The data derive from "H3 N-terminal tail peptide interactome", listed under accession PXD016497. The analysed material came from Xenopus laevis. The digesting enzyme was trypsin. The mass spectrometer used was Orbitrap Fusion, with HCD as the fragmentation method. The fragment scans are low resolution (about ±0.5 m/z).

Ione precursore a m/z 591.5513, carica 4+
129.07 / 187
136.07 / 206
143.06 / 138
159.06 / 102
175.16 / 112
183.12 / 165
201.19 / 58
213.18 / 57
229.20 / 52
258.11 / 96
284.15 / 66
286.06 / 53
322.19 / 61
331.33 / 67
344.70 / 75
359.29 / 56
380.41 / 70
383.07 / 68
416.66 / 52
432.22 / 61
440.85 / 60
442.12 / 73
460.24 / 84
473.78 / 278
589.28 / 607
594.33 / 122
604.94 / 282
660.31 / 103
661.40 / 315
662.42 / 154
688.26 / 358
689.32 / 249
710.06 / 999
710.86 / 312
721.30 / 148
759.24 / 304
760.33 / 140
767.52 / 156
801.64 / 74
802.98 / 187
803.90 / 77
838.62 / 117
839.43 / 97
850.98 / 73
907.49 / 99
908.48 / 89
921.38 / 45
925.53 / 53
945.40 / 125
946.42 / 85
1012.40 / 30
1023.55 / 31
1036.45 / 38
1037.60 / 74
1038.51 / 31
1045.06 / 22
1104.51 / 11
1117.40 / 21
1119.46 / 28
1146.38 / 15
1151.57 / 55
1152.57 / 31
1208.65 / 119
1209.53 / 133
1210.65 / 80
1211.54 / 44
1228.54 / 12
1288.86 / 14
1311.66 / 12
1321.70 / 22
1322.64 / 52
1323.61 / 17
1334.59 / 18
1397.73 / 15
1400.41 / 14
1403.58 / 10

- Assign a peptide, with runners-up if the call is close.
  {"RMATEVAADPLGDEWKGYVVR": 0.99}

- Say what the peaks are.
  y1: 175.16
y6: 721.30
y7: 907.49
y9: 1151.57
y10: 1208.65
y10²⁺: 604.94
y11: 1321.70
y11²⁺: 661.40
y12²⁺: 710.06
y13²⁺: 767.52
y14²⁺: 802.98
y15²⁺: 838.62
b3: 359.29
b4: 460.24
b5: 589.28
b6: 688.26
b6²⁺: 344.70
b7: 759.24
b7²⁺: 380.41
b9: 945.40
b4-H2O: 442.12
a1: 129.07
a4: 432.22
a6: 660.31
immonium Y: 136.07
immonium W: 159.06
b7 isotope: 760.33
b9 isotope: 946.42
y9 isotope: 1152.57

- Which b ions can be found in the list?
  b3, b4, b5, b6, b7 and b9.

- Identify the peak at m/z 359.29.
  The m/z 359.29 peak is b3, meaning the first 3 residues (RMA), charge 1+.

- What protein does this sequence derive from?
  Small ribosomal subunit protein eS6 (rps6, P39017), residues 31 to 51.

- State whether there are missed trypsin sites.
  The number of missed sites is 2: after R1 and K16.